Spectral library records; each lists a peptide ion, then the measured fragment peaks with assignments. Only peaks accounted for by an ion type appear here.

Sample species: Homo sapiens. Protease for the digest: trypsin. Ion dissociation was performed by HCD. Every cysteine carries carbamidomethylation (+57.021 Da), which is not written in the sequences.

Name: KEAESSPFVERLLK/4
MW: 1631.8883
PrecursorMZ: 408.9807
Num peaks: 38
101.1080 3 a1+
102.0559 21 immonium E
120.0817 100 immonium F
129.1032 54 y1-H2O+
130.0871 36 y1-NH3+
147.1135 41 y1+
157.0985 4 SP-CO internal
173.0931 4 EA-CO internal
183.0775 3 EA-H2O internal
185.0932 9 SP internal
201.0871 4 EA internal
217.1349 46 PF-CO internal
219.1510 17 FV-CO internal
240.1362 13 b2-H2O+
245.1303 25 PF internal
247.1447 3 FV internal
258.1465 12 b2+
260.1975 5 y2+
264.1292 3 b5-H2O++
311.1735 4 b3-H2O+
312.1577 3 b3-NH3+
329.1841 16 b3+
334.5439 18 y8+++
379.2520 13 y6++
440.2140 3 b4-H2O+
452.7867 21 y7++
458.2273 11 b4+
498.3039 3 VERL internal
501.3157 24 y8++
527.2454 21 b5-H2O+
529.3859 4 y4+
532.2915 4 FVER internal
545.2598 10 b5+
640.4238 4 y5-H2O+
641.4048 3 y5-NH3+
658.4258 23 y5+
757.4999 33 y6+
904.5596 31 y7+
Estimated confidence: 0.99

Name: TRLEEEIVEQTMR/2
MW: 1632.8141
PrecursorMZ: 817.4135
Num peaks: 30
112.0863 4 immonium R-NH3
158.0911 13 y1-NH3+
175.1180 81 y1+
185.1637 24 IV-CO internal
213.1581 12 IV internal
241.1282 80 b2-NH3+
258.1536 40 b2+
289.1314 15 y2-NH3+
306.1566 8 y2+
354.2101 15 b3-NH3+
390.1779 16 y3-NH3+
407.2022 11 y3+
500.2818 49 b4+
518.2413 8 y4-NH3+
535.2636 84 y4+
629.3210 31 b5+
664.3044 16 y5+
758.3627 74 b6+
763.3694 42 y6+
808.4092 57 precursor-H2O++
871.4405 44 b7+
876.4564 62 y7+
970.5128 52 b8+
1005.5060 59 y8+
1099.5538 80 b9+
1134.5414 70 y9+
1227.6177 24 b10+
1263.5812 37 y10+
1376.6714 100 y11+
1459.6882 32 b12+
Estimated confidence: 0.99

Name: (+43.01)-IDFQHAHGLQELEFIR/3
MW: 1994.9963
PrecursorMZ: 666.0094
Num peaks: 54
101.0715 12 immonium Q
102.0556 4 immonium E
110.0718 29 immonium H
120.0812 48 immonium F
129.1026 100 a1+
143.1183 8 GL-CO internal
157.0975 30 b1+
171.1133 2 GL internal
175.1193 23 y1+
181.1086 2 HA-CO internal
209.1036 9 HA internal
240.0979 2 QE-H2O internal
258.1093 2 QE internal
266.1255 2 QH internal
272.1241 15 b2+
276.1348 6 FQ internal
288.2035 6 y2+
353.1820 2 LQE-H2O internal
371.1926 2 LQE internal
391.1980 2 a3+
413.1937 2 FQH internal
419.1927 5 b3+
435.2718 20 y3+
446.7065 5 b7++
458.7487 4 y7-H2O++
475.2170 7 b8++
484.2315 4 FQHA internal
528.2217 5 DFQH internal
564.3147 26 y4+
595.7897 6 b10++
621.3364 7 y10++
656.8549 9 y11++
660.3109 6 b11++
677.3990 33 y5+
684.3121 3 b5+
725.3839 19 y12++
755.3483 5 b6+
780.4083 6 y13-H2O++
780.9048 12 y13-NH3++
788.4318 4 y6-H2O+
789.4141 6 y13++
806.4422 39 y6+
862.9485 21 y14++
892.4067 2 b7+
911.9511 7 y15-NH3++
917.4743 7 y7-NH3+
920.4620 36 y15++
934.5010 33 y7+
949.4296 2 b8+
1047.5867 7 y8+
1062.5125 4 b9+
1104.6063 28 y9+
1241.6655 20 y10+
1312.7015 6 y11+
Estimated confidence: 0.99